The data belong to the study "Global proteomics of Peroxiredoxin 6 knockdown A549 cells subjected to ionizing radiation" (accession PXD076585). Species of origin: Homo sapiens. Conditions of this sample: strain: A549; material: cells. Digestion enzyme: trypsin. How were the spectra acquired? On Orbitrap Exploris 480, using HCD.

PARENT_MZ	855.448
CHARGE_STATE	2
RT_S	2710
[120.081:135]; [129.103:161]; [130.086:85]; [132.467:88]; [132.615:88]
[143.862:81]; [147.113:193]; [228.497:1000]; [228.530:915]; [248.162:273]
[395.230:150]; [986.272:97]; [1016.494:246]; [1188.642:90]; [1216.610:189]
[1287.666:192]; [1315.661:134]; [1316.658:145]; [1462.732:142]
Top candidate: VFEGNRPTN(deam)SIVFTK
Match confidence: doubtful
Next best: VFEGN(deam)RPTNSIVFTK - doubtful
Measured neutral mass: 1708.881 Da
Peak labels for the leading candidate: 120.081: imm. F, 129.103: y1-H2O, 130.086: y1-NH3, 147.113: y1, 248.162: y2, 395.230: y3, 1016.494: b9, 1216.610: b11, 1287.666: a12, 1315.661: b12, 1316.658: b12 13C, 1462.732: b13